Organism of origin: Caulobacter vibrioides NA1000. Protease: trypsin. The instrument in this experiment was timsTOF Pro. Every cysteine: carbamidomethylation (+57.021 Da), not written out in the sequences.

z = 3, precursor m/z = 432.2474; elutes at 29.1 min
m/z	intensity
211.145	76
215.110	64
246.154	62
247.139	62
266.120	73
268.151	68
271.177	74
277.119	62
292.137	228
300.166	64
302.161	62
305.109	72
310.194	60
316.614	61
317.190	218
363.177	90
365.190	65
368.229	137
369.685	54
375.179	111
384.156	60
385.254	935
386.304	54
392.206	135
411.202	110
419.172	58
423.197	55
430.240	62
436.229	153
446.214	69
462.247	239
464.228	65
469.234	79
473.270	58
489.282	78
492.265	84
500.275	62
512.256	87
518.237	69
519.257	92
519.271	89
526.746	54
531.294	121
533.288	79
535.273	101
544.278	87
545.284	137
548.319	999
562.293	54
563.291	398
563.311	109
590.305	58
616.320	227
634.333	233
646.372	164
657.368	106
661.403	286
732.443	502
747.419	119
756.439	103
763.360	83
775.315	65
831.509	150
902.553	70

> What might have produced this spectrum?
TPGHAVAIYPIR, 99%

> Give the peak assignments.
y4 (548.32), y3 (385.25), y6 (732.44), b6 (563.29), y5 (661.40), internal PGHAV (462.25), b7 (634.33), b7-H2O (616.32), a5 (436.23), y7 (831.51), y3-NH3 (368.23), b6-H2O (545.28), y4-NH3 (531.29), b8 (747.42), b4-H2O (375.18), internal PGHA (363.18), internal PGHAVA (533.29), internal PI (211.15), y2-NH3 (271.18), y8 (902.55), b5-H2O (446.21), b5 (464.23)